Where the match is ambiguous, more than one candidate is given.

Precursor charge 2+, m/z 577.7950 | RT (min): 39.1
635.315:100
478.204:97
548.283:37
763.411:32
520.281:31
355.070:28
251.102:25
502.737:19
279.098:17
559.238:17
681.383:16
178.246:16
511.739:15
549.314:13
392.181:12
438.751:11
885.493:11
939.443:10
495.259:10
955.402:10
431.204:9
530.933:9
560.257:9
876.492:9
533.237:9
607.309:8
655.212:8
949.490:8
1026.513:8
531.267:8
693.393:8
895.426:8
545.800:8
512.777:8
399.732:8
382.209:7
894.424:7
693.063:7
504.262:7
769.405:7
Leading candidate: DYLKSPERF
Assignment confidence: 0.99
Lower-ranked matches: n/a
Modified residues: none
Molecular formula: C53H79N13O16
Calculated mass: 1153.5768 Da
Bond coverage: 5 of 8
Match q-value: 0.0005
Protein: Mitochondrial inner membrane m-AAA protease component paraplegin (SPG7, Q9UQ90)
Observed mass: 1153.575 Da
Order taken from the database: D1-Y2, P6-R8
Labelled peaks:
635.315:100 = y5
478.204:97 = ?
548.283:37 = y4
763.411:32 = y6
520.281:31 = b4
355.070:28 = ?
251.102:25 = a2
502.737:19 = ?
279.098:17 = b2
559.238:17 = ?
681.383:16 = ?
178.246:16 = ?
511.739:15 = ?
549.314:13 = ?
392.181:12 = b3
438.751:11 = y7++
885.493:11 = ?
939.443:10 = ?
495.259:10 = b8++
955.402:10 = ?
431.204:9 = ?
530.933:9 = ?
560.257:9 = ?
876.492:9 = y7
533.237:9 = ?
607.309:8 = b5
655.212:8 = ?
949.490:8 = ?
1026.513:8 = ?
531.267:8 = ?
693.393:8 = ?
895.426:8 = ?
545.800:8 = ?
512.777:8 = ?
399.732:8 = ?
382.209:7 = y6++
894.424:7 = ?
693.063:7 = ?
504.262:7 = ?
769.405:7 = ?

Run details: The sample was prepared from Homo sapiens. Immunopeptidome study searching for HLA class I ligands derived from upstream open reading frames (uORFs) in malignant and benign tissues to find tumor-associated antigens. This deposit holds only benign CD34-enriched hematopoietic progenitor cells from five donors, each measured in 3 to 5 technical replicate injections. Recorded for this sample: material: CD34-enriched hematopoietic progenitor cells from mobilized blood; clinical group: benign (no hematological malignancy); extract: HLA class I peptides (W6/32 immunoaffinity); method: nano-LC-MS/MS, Orbitrap Fusion Lumos, CID, positive. The peptides were measured without protease digestion. The method of fragmentation was CID.